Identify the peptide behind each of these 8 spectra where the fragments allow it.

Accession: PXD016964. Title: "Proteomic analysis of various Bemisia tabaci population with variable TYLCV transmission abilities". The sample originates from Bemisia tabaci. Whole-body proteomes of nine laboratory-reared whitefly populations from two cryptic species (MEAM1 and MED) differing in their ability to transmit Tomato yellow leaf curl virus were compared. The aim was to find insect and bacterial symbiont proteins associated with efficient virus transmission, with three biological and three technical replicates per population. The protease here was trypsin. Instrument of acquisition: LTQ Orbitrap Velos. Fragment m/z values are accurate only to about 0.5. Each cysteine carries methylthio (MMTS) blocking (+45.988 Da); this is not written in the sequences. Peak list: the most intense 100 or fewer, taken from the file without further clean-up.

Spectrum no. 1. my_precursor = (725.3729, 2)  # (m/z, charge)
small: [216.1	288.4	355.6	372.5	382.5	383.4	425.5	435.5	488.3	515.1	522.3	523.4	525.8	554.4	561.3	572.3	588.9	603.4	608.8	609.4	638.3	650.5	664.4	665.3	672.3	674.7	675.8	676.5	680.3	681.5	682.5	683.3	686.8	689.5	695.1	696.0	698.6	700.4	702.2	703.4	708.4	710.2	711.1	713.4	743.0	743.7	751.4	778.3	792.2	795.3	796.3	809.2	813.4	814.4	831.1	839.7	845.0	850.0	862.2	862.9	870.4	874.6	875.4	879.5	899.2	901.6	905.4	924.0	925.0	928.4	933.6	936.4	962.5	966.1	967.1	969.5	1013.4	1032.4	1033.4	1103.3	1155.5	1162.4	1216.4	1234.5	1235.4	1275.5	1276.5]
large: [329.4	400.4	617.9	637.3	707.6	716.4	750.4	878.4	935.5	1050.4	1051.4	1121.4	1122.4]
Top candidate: TNLAN(+0.98)GQIDSFLR (0.99)
Modifications: deamidation on N5
Intensity explained: 63%
Fragment assignments:
| m/z | ion |
|---|---|
| 1050.4 | y9+ |
| 1121.4 | y10+ |
| 716.4 | precursor-H2O++ |
| 617.9 | y11++ |
| 1051.4 | y9+ M+1 |
| 1122.4 | y10+ M+1 |
| 637.3 | y5+ |
| 750.4 | y6+ |
| 400.4 | b4+ |
| 878.4 | y7+ |
| 935.5 | y8+ |
| 1234.5 | y11+ |
| 522.3 | y4+ |
| 813.4 | b8+ |
| 216.1 | b2+ |
| 561.3 | y10++ |
| 700.4 | b7+ |
| 1235.4 | y11+ M+1 |
| 796.3 | b8-NH3+ |
| 928.4 | b9+ |
| 936.4 | y8+ M+1 |
| 751.4 | y6+ M+1 |
| 879.5 | y7+ M+1 |
| 638.3 | y5+ M+1 |
| 683.3 | b7-NH3+ |
| 572.3 | b6+ |
| 1162.4 | b11+ |
| 523.4 | y4+ M+1 |
| 814.4 | b8+ M+1 |
| 672.3 | a7+ |

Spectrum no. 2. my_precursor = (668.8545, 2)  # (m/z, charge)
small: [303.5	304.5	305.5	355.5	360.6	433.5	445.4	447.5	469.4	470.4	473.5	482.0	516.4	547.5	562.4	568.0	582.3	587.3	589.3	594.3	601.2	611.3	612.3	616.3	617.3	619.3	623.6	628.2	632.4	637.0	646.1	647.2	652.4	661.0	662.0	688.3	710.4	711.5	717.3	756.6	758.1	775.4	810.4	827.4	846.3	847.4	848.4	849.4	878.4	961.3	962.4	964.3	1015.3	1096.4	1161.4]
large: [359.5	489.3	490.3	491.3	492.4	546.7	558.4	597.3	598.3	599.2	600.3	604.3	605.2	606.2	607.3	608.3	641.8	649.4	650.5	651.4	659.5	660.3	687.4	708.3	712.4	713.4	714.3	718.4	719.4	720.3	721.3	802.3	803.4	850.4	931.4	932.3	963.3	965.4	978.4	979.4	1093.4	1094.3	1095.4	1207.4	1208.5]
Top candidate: KLYEDELQAAR with an M+1 precursor (0.99)
Modifications: none
Intensity explained: 28%
Fragment assignments:
| m/z | ion |
|---|---|
| 659.5 | precursor-H2O++ |
| 1094.3 | y9+ |
| 1207.4 | y10+ |
| 1095.4 | y9+ M+1 |
| 802.3 | y7+ |
| 687.4 | y6+ |
| 649.4 | b5+ |
| 604.3 | y10++ |
| 1208.5 | y10+ M+1 |
| 931.4 | y8+ |
| 558.4 | y5+ |
| 932.3 | y8+ M+1 |
| 803.4 | y7+ M+1 |
| 688.3 | y6+ M+1 |
| 445.4 | y4+ |
| 1161.4 | b10+ |
| 516.4 | b4-H2O+ |

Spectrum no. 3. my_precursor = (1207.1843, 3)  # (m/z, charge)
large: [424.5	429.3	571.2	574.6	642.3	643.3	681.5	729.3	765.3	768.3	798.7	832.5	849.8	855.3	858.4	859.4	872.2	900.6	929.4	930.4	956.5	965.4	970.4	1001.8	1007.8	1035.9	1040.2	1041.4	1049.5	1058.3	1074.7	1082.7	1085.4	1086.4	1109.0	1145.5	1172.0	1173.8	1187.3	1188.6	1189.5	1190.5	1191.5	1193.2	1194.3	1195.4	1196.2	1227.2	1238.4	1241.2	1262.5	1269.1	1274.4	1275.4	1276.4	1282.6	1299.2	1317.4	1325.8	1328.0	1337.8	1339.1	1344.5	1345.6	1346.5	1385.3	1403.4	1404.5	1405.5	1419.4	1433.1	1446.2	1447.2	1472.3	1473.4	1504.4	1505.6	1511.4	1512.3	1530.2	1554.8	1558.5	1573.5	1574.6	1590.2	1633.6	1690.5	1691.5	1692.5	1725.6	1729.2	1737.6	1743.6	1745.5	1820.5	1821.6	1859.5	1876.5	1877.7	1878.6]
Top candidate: VN(-17.03)GETDKKDDSGNETGIGEGETESEEAESAFYNK (0.60); or another sequence or form (0.40)
Fragment assignments:
| m/z | ion |
|---|---|
| 1876.5 | y17+ |
| 1085.4 | b10+ |
| 1504.4 | y13+ |
| 1274.4 | y11+ |
| 1877.7 | y17+ M+1 |
| 1275.4 | y11+ M+1 |
| 1691.5 | y15+ M+1 |
| 1690.5 | y15+ |
| 929.4 | y8+ |
| 1737.6 | b33++ |
| 1505.6 | y13+ M+1 |
| 855.3 | b8+ |
| 1447.2 | y27++ |
| 1058.3 | y9+ |
| 1086.4 | b10+ M+1 |
| 1511.4 | y28++ |
| 1173.8 | b23++ |
| 1049.5 | b21-H2O++ |
| 642.3 | y5+ |
| 970.4 | b9+ |
| 1007.8 | y28+++ |
| 872.2 | b17++ |
| 1404.5 | y12+ M+1 |
| 571.2 | y4+ |
| 858.4 | y7+ |
| 1403.4 | y12+ |
| 930.4 | y8+ M+1 |
| 1472.3 | b14+ |
| 729.3 | y6+ |
| 1573.5 | b15+ |
| 1325.8 | y25++ |
| 1074.7 | y20++ |
| 1109.0 | b22++ |
| 859.4 | y7+ M+1 |
| 1187.3 | y10+ |
| 1446.2 | b28++ |
| 1725.6 | b17-H2O+ |
| 1743.6 | b17+ |
| 965.4 | b19++ |
| 1633.6 | y14+ |
| 956.5 | b19-H2O++ |

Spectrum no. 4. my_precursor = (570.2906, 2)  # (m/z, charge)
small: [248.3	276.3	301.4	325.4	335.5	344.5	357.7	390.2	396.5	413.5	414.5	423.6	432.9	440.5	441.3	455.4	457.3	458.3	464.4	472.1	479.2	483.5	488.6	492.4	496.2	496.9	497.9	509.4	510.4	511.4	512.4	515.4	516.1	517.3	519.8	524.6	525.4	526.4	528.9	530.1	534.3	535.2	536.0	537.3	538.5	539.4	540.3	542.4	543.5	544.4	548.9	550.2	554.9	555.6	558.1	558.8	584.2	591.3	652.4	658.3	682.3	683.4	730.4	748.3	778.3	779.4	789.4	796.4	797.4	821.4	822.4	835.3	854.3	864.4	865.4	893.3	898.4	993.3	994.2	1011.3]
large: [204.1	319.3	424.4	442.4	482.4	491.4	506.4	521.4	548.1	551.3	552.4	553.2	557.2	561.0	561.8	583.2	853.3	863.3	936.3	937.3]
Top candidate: TGKGNVTYN(+0.98)GK (0.99)
Modifications: deamidation on N9
Intensity explained: 35%
Fragment assignments:
| m/z | ion |
|---|---|
| 561.0 | precursor-H2O++ |
| 491.4 | y9++ |
| 936.3 | b9+ |
| 853.3 | y8+ |
| 937.3 | b9+ M+1 |
| 204.1 | y2+ |
| 482.4 | y4+ or y9-H2O++ |
| 557.2 | b6+ |
| 583.2 | y5+ |
| 319.3 | y3+ |
| 854.3 | y8+ M+1 |
| 821.4 | b8+ |
| 835.3 | y8-H2O+ |
| 778.3 | y7-H2O+ |
| 558.1 | b6+ M+1 |
| 682.3 | y6+ |
| 658.3 | b7+ |
| 796.4 | y7+ |
| 584.2 | y5+ M+1 |
| 993.3 | b10+ |
| 822.4 | b8+ M+1 |

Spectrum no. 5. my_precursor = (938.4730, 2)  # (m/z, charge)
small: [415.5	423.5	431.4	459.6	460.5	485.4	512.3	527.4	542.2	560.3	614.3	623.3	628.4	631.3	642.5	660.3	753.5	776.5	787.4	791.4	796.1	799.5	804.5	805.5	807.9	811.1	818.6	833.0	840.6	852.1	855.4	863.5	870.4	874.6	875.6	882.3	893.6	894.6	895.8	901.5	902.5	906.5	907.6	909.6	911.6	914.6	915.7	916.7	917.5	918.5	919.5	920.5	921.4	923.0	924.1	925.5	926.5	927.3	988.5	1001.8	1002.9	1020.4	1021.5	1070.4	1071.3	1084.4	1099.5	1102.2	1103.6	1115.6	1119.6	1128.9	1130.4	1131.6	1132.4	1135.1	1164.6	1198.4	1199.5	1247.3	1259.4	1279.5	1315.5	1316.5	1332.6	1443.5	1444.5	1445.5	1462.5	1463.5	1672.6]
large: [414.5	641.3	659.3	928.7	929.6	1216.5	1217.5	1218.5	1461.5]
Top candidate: TAEEEVPVNDYTLPLGK with an M+1 precursor (0.99)
Modifications: none
Intensity explained: 51%
Fragment assignments:
| m/z | ion |
|---|---|
| 1216.5 | y11+ |
| 1217.5 | y11+ M+1 |
| 659.3 | b6+ |
| 1461.5 | b13+ |
| 928.7 | precursor-H2O++ |
| 641.3 | b6-H2O+ |
| 1462.5 | b13+ M+1 |
| 1315.5 | y12+ |
| 1020.4 | y9+ |
| 660.3 | b6+ M+1 |
| 542.2 | b5-H2O+ |
| 1021.5 | y9+ M+1 |
| 1316.5 | y12+ M+1 |
| 855.4 | b8+ |
| 1443.5 | b13-H2O+ |
| 642.5 | b6-H2O+ M+1 |
| 527.4 | y5+ |
| 791.4 | y7+ |
| 1084.4 | b10+ |
| 628.4 | y6+ |

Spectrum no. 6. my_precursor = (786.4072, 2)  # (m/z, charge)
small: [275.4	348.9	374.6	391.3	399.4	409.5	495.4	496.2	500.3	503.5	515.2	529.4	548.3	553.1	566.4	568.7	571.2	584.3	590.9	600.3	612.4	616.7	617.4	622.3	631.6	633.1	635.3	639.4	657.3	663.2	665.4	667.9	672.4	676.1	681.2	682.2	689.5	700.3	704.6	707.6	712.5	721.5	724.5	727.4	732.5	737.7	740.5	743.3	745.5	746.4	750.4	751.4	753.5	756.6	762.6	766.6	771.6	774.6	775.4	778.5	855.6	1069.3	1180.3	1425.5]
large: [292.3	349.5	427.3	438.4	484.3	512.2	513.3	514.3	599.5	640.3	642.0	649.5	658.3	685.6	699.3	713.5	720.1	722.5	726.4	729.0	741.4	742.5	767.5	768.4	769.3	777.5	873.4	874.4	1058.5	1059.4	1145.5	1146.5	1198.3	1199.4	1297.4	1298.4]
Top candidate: DSSHSGKPSSVEVKK (0.99)
Modifications: none
Intensity explained: 46%
Fragment assignments:
| m/z | ion |
|---|---|
| 777.5 | precursor-H2O++ |
| 729.0 | y14++ |
| 873.4 | y8+ |
| 713.5 | b14++ |
| 649.5 | b13++ |
| 1198.3 | b12+ |
| 1297.4 | b13+ |
| 699.3 | b7+ |
| 642.0 | y12++ |
| 1058.5 | y10+ |
| 874.4 | y8+ M+1 |
| 1145.5 | y11+ |
| 1199.4 | b12+ M+1 |
| 1059.4 | y10+ M+1 |
| 514.3 | b5+ |
| 1298.4 | b13+ M+1 |
| 685.6 | y13++ |
| 1069.3 | b11+ |
| 700.3 | b7+ M+1 |
| 681.2 | b7-H2O+ |
| 496.2 | b5-H2O+ |
| 1425.5 | b14+ |
| 1180.3 | b12-H2O+ |
| 571.2 | b6+ |
| 515.2 | b5+ M+1 |
| 553.1 | b6-H2O+ |
| 584.3 | y5-H2O+ |

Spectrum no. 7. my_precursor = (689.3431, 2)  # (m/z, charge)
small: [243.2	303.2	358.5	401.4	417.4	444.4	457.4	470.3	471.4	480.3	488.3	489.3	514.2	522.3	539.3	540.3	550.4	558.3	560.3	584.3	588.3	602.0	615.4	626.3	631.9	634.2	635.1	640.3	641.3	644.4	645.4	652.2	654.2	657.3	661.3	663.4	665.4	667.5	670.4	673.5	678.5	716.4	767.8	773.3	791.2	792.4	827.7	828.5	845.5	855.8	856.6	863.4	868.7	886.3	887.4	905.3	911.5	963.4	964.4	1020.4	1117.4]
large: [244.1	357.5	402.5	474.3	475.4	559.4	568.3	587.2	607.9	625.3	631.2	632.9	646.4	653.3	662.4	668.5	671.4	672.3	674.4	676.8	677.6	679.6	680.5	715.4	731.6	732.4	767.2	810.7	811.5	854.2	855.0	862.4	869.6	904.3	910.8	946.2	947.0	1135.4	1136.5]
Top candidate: IEN(+0.98)GTFQIGNQR (0.98)
Modifications: deamidation on N3
Intensity explained: 30%
Fragment assignments:
| m/z | ion |
|---|---|
| 568.3 | y10++ |
| 680.5 | precursor-H2O++ |
| 474.3 | y4+ |
| 587.2 | y5+ |
| 1135.4 | y10+ |
| 715.4 | y6+ |
| 632.9 | y11++ |
| 904.3 | b8+ |
| 862.4 | y7+ |
| 1136.5 | y10+ M+1 |
| 475.4 | y4+ M+1 |
| 791.2 | b7+ |
| 886.3 | b8-H2O+ |
| 963.4 | y8+ |
| 716.4 | y6+ M+1 |
| 588.3 | y5+ M+1 |
| 773.3 | b7-H2O+ |
| 905.3 | b8+ M+1 |
| 243.2 | b2+ |
| 1020.4 | y9+ |
| 863.4 | y7+ M+1 |
| 964.4 | y8+ M+1 |
| 303.2 | y2+ |

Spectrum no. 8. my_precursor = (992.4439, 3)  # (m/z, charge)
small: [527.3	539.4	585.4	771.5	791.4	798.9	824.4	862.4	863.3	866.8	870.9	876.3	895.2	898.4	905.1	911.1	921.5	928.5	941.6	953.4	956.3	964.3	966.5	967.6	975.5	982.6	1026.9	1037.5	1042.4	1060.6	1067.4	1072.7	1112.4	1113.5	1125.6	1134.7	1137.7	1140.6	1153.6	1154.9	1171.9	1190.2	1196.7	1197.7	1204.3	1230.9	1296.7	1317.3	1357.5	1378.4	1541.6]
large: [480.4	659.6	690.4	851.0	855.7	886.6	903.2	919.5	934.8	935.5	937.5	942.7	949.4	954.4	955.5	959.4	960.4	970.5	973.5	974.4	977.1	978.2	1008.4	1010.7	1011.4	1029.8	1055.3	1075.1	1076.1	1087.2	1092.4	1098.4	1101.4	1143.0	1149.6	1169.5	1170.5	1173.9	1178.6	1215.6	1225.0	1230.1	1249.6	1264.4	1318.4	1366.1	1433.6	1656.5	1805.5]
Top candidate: AYIESLM(+15.99)YNYNYDCPLPATYPWPK with an M+1 precursor (0.99)
Modifications: oxidation on M7
Intensity explained: 45%
Fragment assignments:
| m/z | ion |
|---|---|
| 959.4 | y8+ |
| 1169.5 | y10+ |
| 1366.1 | b22++ |
| 1008.4 | b16++ |
| 960.4 | y8+ M+1 |
| 1170.5 | y10+ M+1 |
| 1318.4 | y11+ |
| 1215.6 | b20-H2O++ |
| 1143.0 | b19++ |
| 1076.1 | y17++ |
| 1149.6 | y18++ |
| 937.5 | y15++ |
| 1433.6 | y12+ |
| 1805.5 | b14+ |
| 1092.4 | b18++ |
| 903.2 | b14++ |
| 1249.6 | y20++ |
| 1656.5 | b13+ |
| 1264.4 | b10+ |
| 855.7 | y14++ |
| 690.4 | y5+ |
| 1101.4 | b9+ |
| 1378.4 | b11+ |
| 771.5 | b12++ |
| 585.4 | y10++ |
| 798.9 | y13++ |
| 791.4 | y6+ |
| 824.4 | b7+ |
| 928.5 | y15-H2O++ |
| 1541.6 | b12+ |
| 862.4 | y7+ |
| 527.3 | y4+ |